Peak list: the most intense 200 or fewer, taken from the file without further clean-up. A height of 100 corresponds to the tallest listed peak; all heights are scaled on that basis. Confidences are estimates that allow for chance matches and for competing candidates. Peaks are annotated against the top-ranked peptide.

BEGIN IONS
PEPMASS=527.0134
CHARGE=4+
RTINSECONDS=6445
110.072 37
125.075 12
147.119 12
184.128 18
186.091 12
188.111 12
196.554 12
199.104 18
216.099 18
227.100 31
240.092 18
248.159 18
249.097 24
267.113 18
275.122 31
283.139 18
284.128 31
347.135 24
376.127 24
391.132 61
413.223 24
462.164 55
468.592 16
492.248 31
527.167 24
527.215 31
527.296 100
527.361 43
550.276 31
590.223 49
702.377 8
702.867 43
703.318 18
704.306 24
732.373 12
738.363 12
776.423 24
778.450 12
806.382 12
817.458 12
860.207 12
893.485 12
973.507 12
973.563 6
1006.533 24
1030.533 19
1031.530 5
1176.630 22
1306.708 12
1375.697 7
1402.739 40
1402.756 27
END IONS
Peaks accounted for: 110.072 (immonium H); 216.099 (a2); 391.132 (b3); 413.223 (y3); 462.164 (b4); 550.276 (y4); 590.223 (b5); 703.318 (b6); 1006.533 (y8); 1176.630 (y10); 1402.739 (y12)
Proposed sequence: NEM[Oxidation]AQLPEGITELLHHEK [90%]
Modified residues: oxidation on M3
Formula: C90H145N25O31S
Cleavages seen: 8 of 17
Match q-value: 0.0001
Residues the ladder does not order: N1-M3, P7-E8, G9-I10, T11-L14, H16-K18

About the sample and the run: In terms of species, the sample is from Arabidopsis thaliana. Enzyme: trypsin. The instrument was TripleTOF 5600.